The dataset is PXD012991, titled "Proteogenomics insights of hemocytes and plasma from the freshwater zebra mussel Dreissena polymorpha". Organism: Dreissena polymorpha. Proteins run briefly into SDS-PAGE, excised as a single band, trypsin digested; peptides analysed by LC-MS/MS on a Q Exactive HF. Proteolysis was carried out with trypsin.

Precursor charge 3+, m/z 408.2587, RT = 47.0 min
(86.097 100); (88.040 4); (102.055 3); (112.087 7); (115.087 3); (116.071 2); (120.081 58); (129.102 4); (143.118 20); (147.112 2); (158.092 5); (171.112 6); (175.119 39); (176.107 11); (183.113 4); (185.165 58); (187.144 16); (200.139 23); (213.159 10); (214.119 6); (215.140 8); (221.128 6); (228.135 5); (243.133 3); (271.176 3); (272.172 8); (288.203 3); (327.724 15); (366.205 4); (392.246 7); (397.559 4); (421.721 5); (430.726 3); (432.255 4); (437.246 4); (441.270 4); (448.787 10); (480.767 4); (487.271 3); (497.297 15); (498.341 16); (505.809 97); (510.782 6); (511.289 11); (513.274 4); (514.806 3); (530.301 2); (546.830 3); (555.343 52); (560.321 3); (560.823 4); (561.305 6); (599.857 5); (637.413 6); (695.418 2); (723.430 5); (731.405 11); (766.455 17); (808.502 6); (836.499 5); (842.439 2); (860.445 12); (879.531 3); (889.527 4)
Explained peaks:
m/z 175.119: y1 +R
m/z 288.203: y2 +L
m/z 498.341: y4 +PI
m/z 327.724: y5++ +R
m/z 392.246: y6++ +E
m/z 448.787: y7++ +I
m/z 505.809: y8++ +N
m/z 555.343: y9++ +V
m/z 213.159: b2 +LV
m/z 158.092: y1-NH3
m/z 271.176: y2-NH3
m/z 637.413: y5-NH3
m/z 766.455: y6-NH3
m/z 497.297: y8-NH3++
m/z 546.830: y9-NH3++
m/z 185.165: a2
m/z 200.139: internal-NI-CO
m/z 214.119: internal-VN
m/z 215.140: internal-IE-CO
m/z 228.135: internal-NI
m/z 243.133: internal-IE
m/z 513.274: internal-NIER
m/z 86.097: imm(L/I)
m/z 102.055: imm(E)
m/z 112.087: imm(R-NH3)
Match: LVNIERPILR [0.99]
Modified residues: none
Calculated mass: 1221.7557 Da
Error: -1.2 ppm
Explained intensity: 65%
Bonds covered: 8 of 9
Source protein: Aspartyl aminopeptidase (DPMN_074403, A0A9D3YJQ0)
Residues: 145-154
Measured neutral mass: 1221.754 Da
Order taken from the database: P7-I8